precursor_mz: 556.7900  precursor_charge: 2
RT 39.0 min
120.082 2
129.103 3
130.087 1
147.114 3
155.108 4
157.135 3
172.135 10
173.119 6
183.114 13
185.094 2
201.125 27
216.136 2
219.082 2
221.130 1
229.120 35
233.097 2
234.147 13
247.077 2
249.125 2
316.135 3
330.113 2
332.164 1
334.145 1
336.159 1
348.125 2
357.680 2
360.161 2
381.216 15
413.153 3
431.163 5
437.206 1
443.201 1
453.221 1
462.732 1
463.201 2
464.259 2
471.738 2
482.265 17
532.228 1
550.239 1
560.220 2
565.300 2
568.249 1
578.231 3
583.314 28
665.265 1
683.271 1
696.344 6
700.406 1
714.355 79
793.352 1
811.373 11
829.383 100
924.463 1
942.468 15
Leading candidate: (ac)-KIDMTTFSK
Certainty: probable
Lower-ranked matches: K(ac)IDMTTFSK - outside chance
Positional isomers that this scan does not fully resolve.
Modifications: acetylation on the N-terminus
Calculated mass: 1111.5583 Da
Precursor mass error: +6.4 ppm
Share of listed intensity explained: 86%
Source protein: Protein delta homolog 1 (DLK1, P80370)
Protein's organism: Homo sapiens
Measured neutral mass: 1111.565 Da
Fragment ions, taking the likeliest candidate: y7 at 829.383, y6 at 714.355, internal ID at 229.120, y5 at 583.314, internal ID-CO at 201.125, y4 at 482.265, y8 at 942.468, y3 at 381.216, y2 at 234.147, y7-H2O at 811.373, y6-H2O at 696.344, internal MTT-H2O at 316.135, y1-H2O at 129.103, y1 at 147.114, y2-H2O at 216.136, y5-H2O at 565.300, internal DMT at 348.125, internal DM at 247.077, internal DM-CO at 219.082, y8²⁺ at 471.738, internal IDM at 360.161, imm. F at 120.082, internal MT at 233.097, internal DMT-H2O at 330.113, internal TF at 249.125, y4-H2O at 464.259, y6²⁺ at 357.680, y1-NH3 at 130.087, internal TTFS at 437.206, internal TF-CO at 221.130, y8-H2O²⁺ at 462.732, internal TFS at 336.159, internal MTT at 334.145, y8-H2O at 924.463

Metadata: The material is from Homo sapiens. Fragmentation method: HCD.